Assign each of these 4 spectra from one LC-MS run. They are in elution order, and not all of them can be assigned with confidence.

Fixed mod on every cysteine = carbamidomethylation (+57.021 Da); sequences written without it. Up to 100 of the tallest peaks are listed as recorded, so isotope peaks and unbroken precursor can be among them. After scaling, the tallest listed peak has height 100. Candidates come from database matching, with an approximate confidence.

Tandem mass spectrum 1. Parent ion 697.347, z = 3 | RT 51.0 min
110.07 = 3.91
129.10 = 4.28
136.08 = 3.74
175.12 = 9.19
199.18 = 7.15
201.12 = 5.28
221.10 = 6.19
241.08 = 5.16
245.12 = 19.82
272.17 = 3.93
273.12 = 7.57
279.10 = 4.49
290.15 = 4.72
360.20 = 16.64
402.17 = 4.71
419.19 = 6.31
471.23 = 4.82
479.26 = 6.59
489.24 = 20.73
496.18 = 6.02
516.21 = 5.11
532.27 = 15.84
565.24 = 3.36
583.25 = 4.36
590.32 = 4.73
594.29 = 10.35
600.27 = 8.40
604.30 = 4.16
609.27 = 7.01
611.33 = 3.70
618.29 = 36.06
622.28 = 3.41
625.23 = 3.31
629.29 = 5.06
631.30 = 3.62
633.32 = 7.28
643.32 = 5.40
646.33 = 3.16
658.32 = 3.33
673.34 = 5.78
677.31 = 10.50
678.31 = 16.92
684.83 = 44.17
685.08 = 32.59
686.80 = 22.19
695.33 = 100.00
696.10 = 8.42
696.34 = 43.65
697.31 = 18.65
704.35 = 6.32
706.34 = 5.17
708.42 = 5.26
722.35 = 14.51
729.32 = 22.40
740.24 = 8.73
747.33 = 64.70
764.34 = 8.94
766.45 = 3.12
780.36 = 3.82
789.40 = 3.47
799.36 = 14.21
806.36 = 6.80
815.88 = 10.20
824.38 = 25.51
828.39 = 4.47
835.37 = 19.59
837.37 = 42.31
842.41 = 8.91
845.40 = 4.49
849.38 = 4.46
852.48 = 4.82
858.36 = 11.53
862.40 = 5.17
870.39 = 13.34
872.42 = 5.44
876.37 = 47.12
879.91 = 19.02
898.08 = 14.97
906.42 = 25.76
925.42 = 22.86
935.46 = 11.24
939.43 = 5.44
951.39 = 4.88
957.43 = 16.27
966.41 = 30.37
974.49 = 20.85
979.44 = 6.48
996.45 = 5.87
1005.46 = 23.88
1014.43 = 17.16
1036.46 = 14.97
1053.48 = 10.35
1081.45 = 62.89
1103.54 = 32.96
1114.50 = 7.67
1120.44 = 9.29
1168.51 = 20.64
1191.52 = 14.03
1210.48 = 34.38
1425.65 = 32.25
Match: VTELEQEKQVMQDELDR, 0.35; alternatively something else, 0.65
Labelled peaks: 175.12 is y1, 290.15 is y2, 532.27 is y4, 1005.46 is y8, 631.30 is y10^2+, 824.38 is y13^2+, 201.12 is b2, 658.32 is b11^2+, 722.35 is b12^2+, 273.12 is y2-NH3, 629.29 is y5-H2O, 815.88 is y13-NH3^2+, 872.42 is y14-NH3^2+, 835.37 is b14-H2O^2+

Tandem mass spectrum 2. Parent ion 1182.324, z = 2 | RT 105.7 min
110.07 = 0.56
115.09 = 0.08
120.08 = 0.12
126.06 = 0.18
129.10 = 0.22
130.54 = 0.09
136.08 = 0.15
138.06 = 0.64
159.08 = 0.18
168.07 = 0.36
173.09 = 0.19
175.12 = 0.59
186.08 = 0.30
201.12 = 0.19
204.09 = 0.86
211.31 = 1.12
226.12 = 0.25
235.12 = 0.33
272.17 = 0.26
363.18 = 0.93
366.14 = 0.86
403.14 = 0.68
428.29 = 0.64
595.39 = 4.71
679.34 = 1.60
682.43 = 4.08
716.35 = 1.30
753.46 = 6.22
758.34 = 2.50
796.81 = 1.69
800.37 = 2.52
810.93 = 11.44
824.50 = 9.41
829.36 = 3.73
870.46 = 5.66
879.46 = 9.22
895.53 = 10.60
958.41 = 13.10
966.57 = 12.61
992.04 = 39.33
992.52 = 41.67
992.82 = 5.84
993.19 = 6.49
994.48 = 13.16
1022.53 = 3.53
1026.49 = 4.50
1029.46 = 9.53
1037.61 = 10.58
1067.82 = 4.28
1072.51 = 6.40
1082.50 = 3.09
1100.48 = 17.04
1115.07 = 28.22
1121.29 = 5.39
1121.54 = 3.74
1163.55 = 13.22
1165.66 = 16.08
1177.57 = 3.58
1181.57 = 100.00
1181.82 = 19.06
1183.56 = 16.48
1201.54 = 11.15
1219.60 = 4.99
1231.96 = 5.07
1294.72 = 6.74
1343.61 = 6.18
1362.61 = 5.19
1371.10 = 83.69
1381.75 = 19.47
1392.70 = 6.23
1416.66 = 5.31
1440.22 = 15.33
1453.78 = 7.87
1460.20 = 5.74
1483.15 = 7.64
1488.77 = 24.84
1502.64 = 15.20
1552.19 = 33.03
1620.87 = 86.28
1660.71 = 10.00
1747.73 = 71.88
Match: not identified

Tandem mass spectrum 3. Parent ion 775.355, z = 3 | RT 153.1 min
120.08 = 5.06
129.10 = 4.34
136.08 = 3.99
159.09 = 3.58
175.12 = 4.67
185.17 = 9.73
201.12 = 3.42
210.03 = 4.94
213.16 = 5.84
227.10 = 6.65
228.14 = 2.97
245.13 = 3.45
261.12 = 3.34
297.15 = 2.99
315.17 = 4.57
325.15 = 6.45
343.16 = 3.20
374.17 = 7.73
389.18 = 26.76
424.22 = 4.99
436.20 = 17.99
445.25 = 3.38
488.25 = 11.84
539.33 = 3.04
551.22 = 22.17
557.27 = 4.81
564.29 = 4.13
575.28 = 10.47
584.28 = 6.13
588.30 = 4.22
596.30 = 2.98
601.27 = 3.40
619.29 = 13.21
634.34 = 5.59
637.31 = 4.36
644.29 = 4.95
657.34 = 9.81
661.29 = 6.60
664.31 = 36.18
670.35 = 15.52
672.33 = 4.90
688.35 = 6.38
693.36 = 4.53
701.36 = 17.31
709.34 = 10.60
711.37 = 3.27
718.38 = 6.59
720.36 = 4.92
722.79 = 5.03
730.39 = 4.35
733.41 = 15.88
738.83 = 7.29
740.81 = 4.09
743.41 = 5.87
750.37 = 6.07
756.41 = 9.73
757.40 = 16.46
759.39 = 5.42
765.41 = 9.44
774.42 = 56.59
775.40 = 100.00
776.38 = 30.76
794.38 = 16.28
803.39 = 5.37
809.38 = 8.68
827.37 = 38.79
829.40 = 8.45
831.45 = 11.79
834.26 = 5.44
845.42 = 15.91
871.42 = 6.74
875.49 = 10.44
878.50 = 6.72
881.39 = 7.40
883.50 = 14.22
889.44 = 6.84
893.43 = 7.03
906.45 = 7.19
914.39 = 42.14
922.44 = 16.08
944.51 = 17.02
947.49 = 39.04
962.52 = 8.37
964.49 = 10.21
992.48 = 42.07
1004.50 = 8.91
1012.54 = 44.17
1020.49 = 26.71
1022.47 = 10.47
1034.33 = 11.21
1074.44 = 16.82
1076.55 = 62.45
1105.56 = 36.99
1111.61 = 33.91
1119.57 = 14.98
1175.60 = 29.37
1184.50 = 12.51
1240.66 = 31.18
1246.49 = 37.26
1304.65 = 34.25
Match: no reliable match

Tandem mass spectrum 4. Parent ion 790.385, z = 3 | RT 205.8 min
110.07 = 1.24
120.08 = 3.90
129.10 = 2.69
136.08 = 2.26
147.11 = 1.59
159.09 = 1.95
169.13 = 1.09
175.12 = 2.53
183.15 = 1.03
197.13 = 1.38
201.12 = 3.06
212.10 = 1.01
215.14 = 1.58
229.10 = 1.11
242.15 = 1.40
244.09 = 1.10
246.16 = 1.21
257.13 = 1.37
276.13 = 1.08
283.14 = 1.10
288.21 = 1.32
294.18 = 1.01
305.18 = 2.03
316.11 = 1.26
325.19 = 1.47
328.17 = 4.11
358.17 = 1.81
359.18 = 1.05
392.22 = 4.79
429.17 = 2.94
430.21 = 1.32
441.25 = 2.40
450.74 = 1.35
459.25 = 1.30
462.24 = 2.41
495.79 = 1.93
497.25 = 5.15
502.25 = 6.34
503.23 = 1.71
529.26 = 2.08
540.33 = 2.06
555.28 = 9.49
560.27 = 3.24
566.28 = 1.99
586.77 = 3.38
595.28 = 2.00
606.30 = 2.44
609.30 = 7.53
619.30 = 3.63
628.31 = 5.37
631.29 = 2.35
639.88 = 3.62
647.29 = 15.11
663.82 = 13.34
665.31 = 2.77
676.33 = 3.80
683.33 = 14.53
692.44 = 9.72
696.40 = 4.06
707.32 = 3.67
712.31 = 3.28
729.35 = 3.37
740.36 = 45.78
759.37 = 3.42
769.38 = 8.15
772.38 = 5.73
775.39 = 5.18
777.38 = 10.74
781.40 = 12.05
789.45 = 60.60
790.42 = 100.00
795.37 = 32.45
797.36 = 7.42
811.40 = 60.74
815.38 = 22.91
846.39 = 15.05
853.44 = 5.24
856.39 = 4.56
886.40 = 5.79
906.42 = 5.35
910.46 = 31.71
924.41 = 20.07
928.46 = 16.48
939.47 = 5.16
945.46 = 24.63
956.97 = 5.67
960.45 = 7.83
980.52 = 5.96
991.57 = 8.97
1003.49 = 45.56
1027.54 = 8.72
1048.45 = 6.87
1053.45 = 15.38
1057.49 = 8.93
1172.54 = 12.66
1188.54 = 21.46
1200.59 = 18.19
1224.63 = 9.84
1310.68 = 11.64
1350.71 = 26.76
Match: unassigned
A peptide near this m/z would explain some peaks: FGAFHSPALEDADFDGKPMVLVAGQYSTGK (4+, m/z 789.64): 147.11 is y1, 276.13 is b3, 305.18 is y3, 392.22 is y4, 555.28 is y5, 560.27 is b5, 647.29 is b6, 740.36 is y7, 811.40 is y8, 815.38 is b8, 910.46 is y9, 928.46 is b9, 1172.54 is b11, 1350.71 is y13

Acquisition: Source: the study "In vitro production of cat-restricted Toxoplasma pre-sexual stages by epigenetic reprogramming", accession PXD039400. Species in the dataset: Homo sapiens and Toxoplasma gondii RH. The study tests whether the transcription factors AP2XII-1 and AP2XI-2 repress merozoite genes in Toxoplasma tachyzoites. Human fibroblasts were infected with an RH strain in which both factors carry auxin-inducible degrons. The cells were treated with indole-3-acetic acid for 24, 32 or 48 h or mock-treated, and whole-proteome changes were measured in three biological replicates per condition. Sample conditions: strain: RH AP2XII-1 mAID / AP2XI-2 mAID; material: infected human foreskin fibroblast cells; genotype: AP2XII-1 and AP2XI-2 conditional double knockdown (auxin-inducible degron); treatment: indole-3-acetic acid (AP2 depletion); time: 48 h; medium: DMEM with 10% fetal bovine serum. Protease: trypsin. MS instrument: Q Exactive HF.